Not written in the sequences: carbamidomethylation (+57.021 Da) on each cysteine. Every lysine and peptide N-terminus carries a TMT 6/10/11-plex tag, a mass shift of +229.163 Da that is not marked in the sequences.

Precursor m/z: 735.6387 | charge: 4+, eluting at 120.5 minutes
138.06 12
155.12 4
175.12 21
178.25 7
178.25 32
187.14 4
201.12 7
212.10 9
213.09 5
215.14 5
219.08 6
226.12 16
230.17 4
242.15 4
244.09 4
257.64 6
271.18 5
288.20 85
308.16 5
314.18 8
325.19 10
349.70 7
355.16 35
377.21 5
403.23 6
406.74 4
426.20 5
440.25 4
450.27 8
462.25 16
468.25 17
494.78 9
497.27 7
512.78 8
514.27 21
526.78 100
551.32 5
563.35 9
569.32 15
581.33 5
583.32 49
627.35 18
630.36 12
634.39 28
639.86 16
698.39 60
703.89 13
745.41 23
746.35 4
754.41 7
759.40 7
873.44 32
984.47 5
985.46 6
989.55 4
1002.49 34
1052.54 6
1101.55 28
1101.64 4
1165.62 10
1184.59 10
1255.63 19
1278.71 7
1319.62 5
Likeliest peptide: M(+15.99)HLAPQEILQTIAM(+15.99)VENENLDIR [0.99]
Modified residues: oxidation on M1 and oxidation on M14
Formula: C123[13C]4H212N33[15N]O41S2
Share of listed intensity explained: 84%
Backbone bonds with an ion: 19 of 22
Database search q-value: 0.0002
Source protein: UPF0210 protein Dhaf_1127 (Dhaf_1127, B8FZW3)
Residues: 3-25
Taxon: Desulfitobacterium hafniense
Peak identities:
138.06 12 unknown
155.12 4 unknown
175.12 21 y1
178.25 7 unknown
178.25 32 unknown
187.14 4 int(TI-CO)
201.12 7 unknown
212.10 9 unknown
213.09 5 unknown
215.14 5 int(TI)
219.08 6 int(AM(+15.99))
226.12 16 int(PQ)
230.17 4 intact tag
242.15 4 int(LQ)
244.09 4 int(EN)
257.64 6 b2++
271.18 5 y2-NH3
288.20 85 y2
308.16 5 unknown
314.18 8 b3++
325.19 10 unknown
349.70 7 b4++
355.16 35 int(PQE)
377.21 5 b1
403.23 6 y3
406.74 4 unknown
426.20 5 int(APQE)
440.25 4 unknown
450.27 8 b2-CH4SO
462.25 16 b6++
468.25 17 int(PQEI)
494.78 9 unknown
497.27 7 unknown
512.78 8 unknown
514.27 21 b2
526.78 100 b7++
551.32 5 unknown
563.35 9 b3-CH4SO
569.32 15 unknown
581.33 5 int(PQEIL)
583.32 49 b8++
627.35 18 b3
630.36 12 y5
634.39 28 b4-CH4SO
639.86 16 b9++
698.39 60 b4
703.89 13 b10++
745.41 23 b11-H2O++
746.35 4 unknown
754.41 7 b11++
759.40 7 y6
873.44 32 y7
984.47 5 y8-H2O
985.46 6 y8-NH3
989.55 4 unknown
1002.49 34 y8
1052.54 6 b7
1101.55 28 y9
1101.64 4 unknown
1165.62 10 b8
1184.59 10 y10-CH4SO
1255.63 19 y11-CH4SO
1278.71 7 b9
1319.62 5 y11

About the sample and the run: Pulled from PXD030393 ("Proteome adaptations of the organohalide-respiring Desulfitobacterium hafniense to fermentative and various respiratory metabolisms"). This sample is of Desulfitobacterium hafniense DCB-2 origin. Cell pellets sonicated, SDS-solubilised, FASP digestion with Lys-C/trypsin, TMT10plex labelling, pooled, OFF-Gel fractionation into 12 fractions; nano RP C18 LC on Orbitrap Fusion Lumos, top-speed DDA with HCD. Sample details: strain: DCB-2; material: cells; extract: OFF-Gel peptide fraction; fraction: 02. Enzyme used for proteolysis: trypsin. Acquired on Orbitrap Fusion Lumos with HCD.